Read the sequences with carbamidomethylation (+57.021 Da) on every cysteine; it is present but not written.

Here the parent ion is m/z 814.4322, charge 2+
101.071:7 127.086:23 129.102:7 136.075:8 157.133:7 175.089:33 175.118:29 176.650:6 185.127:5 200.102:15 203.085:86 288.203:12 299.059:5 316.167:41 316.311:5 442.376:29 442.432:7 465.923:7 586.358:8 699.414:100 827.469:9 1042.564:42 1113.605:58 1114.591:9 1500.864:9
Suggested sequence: AMLAQANTQPQSVIR
Probability correct: 99%
Modified residues: none | Elemental formula: C68H118N22O22S | Calculated monoisotopic mass: 1626.8512 Da | Precursor mass error: -0.8 ppm | Bonds covered: 8 of 14 | Precursor neutral mass: 1626.850 Da
Peak annotations:
immonium Q: 101.071
int. LA-CO: 157.133
a2: 175.089
y1: 175.118
int. LA: 185.127
int. AQ: 200.102
b2: 203.085
y2: 288.203
b3: 316.167
y6: 699.414
y7: 827.469
y9: 1042.564
y10: 1113.605

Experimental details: Sample details: material: cell pellet. Digested with trypsin. The instrument used was Q Exactive.